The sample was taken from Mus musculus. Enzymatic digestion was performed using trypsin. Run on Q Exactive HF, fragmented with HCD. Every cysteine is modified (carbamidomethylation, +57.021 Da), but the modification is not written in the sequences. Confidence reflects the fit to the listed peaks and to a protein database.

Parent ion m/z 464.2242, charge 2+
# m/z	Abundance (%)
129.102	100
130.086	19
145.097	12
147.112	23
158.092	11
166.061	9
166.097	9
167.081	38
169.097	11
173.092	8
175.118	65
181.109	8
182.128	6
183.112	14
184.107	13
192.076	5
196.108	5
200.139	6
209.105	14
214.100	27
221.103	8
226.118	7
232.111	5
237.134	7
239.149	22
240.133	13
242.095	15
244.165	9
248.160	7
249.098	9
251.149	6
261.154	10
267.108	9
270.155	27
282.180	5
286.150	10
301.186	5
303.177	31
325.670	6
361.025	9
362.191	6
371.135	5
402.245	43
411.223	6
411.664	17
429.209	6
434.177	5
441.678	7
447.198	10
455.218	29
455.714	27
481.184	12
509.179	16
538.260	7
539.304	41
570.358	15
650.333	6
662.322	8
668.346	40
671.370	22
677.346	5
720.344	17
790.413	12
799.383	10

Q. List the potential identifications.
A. QMEHVQR
Posterior probability: 99%

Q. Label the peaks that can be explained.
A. 175.12 y1 | 402.25 y3 | 539.30 y4 | 668.35 y5 | 303.18 y2 | 455.22 precursor-H2O++ | 270.16 y4++ | 455.71 precursor-NH3++ | 509.18 b4-NH3 | 242.10 b2-H2O | 158.09 y1-NH3 | 799.38 y6 | 286.15 y2-NH3 | 650.33 y5-H2O | 325.67 y5-H2O++ | 232.11 a2 | 371.14 b3-H2O